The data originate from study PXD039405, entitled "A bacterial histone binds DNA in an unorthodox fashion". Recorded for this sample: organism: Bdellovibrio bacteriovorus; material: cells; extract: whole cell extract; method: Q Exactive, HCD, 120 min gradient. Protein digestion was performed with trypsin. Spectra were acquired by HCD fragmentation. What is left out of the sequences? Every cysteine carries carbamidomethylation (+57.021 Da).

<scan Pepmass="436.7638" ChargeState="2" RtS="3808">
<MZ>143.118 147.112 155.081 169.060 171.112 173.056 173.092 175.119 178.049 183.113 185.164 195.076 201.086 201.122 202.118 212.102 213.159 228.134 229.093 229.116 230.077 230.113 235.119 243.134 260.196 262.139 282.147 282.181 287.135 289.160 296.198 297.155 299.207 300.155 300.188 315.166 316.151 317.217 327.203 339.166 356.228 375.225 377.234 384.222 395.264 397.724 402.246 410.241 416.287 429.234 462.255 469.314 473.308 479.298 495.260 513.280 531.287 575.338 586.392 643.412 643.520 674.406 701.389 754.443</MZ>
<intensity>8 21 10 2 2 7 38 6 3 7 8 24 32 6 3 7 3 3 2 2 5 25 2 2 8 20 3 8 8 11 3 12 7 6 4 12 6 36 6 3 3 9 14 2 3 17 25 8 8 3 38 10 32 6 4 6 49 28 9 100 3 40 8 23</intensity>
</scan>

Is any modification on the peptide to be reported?
Negative.

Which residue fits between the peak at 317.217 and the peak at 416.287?
A residue mass of 99.068, that of valine (V), matches the observed gap of 99.070.

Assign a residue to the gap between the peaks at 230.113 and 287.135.
They sit 57.022 apart, and that matches glycine (G) (residue mass 57.021).

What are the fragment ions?
147.112 (y1); 202.118 (a2); 212.102 (b2-H2O); 228.134 (int GLG); 230.113 (b2); 260.196 (y2); 287.135 (b3); 299.207 (y3-H2O); 300.188 (y3-NH3); 317.217 (y3); 327.203 (int GLGV); 416.287 (y4); 473.308 (y5); 586.392 (y6); 643.412 (y7); 754.443 (y8-NH3)

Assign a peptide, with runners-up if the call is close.
TQGLGVGLK
Chance of being right: 99%

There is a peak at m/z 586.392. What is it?
For m/z 586.392, the assignment is y6: the last 6 residues (LGVGLK), charge 1+.

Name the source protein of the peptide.
Outer membrane protein beta-barrel domain-containing protein (B9G79_17755, A0A1Z3NCX3, Bdellovibrio bacteriovorus), residues 278 to 286.